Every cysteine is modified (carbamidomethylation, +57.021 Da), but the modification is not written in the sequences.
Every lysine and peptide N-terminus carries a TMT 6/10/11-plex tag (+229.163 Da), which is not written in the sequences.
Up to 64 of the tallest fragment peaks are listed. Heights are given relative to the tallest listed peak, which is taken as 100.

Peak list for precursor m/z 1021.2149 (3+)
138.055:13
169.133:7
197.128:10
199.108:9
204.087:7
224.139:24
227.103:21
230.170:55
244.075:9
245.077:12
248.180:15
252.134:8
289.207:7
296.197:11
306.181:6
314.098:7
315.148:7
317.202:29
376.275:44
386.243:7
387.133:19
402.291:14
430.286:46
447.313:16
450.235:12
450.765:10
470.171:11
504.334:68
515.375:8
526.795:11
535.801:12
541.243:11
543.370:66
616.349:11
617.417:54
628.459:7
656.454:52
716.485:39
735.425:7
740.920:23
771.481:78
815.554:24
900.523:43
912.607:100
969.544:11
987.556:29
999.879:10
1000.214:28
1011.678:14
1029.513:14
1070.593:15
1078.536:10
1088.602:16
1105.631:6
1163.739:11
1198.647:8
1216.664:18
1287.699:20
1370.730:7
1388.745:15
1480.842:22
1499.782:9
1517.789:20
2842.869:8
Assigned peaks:
ion	m/z
y(1) +K	376.275
y(2) +A	447.313
y(3) +G	504.334
y(4) +L	617.417
y(5) +V	716.485
y(6) +V	815.554
y(7) +P	912.607
y(8) +V	1011.678
b(1) +S	317.202
b(2) +I	430.286
b(3) +L	543.370
b(4) +I	656.454
b(5) +D	771.481
b(6) +E	900.523
b(7) +S	987.556
b(8) +T	1088.602
b(9) +Q	1216.664
b(10) +A	1287.699
b(11) +T	1388.745
b(12) +E	1517.789
y(12)-CH4SO	1480.842
b(7)-H2O	969.544
b(8)-H2O	1070.593
b(9)-H2O	1198.647
b(11)-H2O	1370.730
b(12)-H2O	1499.782
a(1)	289.207
a(2)	402.291
a(3)	515.375
a(4)	628.459
p-CH4SO(3+)	999.879
internal-VP-CO	169.133
internal-VP	197.128
internal-EP-CO	199.108
internal-EP	227.103
internal-DE	245.077
internal-VPV	296.197
internal-PEC	387.133
intact tag	230.170
p-CH4SO(3+) 13C	1000.214
Best hit: SILIDESTQATEPECM[+15.9949]VPVVLGAK [99%]
Molecular formula: C127[13C]8H227N29[15N]2O44S2; Calculated monoisotopic mass: 3060.6129 Da; Backbone bonds with an ion: 20 of 23; Protein match: Regulator of nonsense transcripts 1 (UPF1, Q92900); Location: 643-666; Order not fixed by the main ion series: P13-M16

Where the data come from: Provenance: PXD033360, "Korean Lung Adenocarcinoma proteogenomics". This sample is of Homo sapiens origin. Experimental condition: material: lung tissue; clinical group: never-smoker lung adenocarcinoma without EGFR or ALK alteration; extract: tryptic peptides, high-pH reversed-phase fraction, global proteome; fraction: 20. For digestion, trypsin was used. For these measurements the instrument was Q Exactive and fragmentation was done by HCD.